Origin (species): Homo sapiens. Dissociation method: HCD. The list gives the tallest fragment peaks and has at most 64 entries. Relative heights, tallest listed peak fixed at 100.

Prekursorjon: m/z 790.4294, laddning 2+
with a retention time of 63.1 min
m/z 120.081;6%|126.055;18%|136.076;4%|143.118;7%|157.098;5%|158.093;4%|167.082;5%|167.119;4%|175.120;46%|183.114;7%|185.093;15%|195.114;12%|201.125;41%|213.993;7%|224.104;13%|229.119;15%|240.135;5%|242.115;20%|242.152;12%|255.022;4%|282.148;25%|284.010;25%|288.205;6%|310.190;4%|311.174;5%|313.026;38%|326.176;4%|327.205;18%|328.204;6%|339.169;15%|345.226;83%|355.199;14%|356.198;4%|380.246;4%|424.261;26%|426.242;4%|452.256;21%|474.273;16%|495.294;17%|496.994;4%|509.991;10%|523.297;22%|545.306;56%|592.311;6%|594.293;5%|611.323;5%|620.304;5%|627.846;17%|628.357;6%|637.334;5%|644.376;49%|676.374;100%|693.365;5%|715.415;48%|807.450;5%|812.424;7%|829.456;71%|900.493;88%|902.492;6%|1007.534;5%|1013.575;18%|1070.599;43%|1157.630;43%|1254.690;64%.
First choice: N[Deamidated]LPPSGLANAVAEGIR
Posterior probability: 0.99
Elemental formula: C68H114N20O23
Precursor error: +4.9 ppm
Intensity explained: 77%
Protein: Hepatitis A virus cellular receptor 2 (HAVCR2, Q8TDQ0)
Measured neutral mass: 1578.844 Da
Order not shown by the fragments: N1-L2
Assignments: y1+ (175.120) | y2+ (288.205) | y3+ (345.226) | y4+ (474.273) | y5+ (545.306) | y6+ (644.376) | y7+ (715.415) | y8+ (829.456) | y9+ (900.493) | y10+ (1013.575) | y11+ (1070.599) | y12+ (1157.630) | y13+ (1254.690) | y13++ (627.846) | y14++ (676.374) | b2+ (229.119) | b3+ (326.176) | y1-NH3+ (158.093) | y3-NH3+ (328.204) | y8-NH3+ (812.424) | a2+ (201.125) | internal PS-CO (157.098) | internal PS-H2O (167.082) | internal PP-CO (167.119) | internal PS (185.093) | internal PP (195.114) | internal PSG-H2O (224.104) | internal PSG (242.115) | internal GLA (242.152) | internal PPS (282.148) | internal PPSG (339.169) | internal PSGL (355.199) | internal PPSGL (452.256)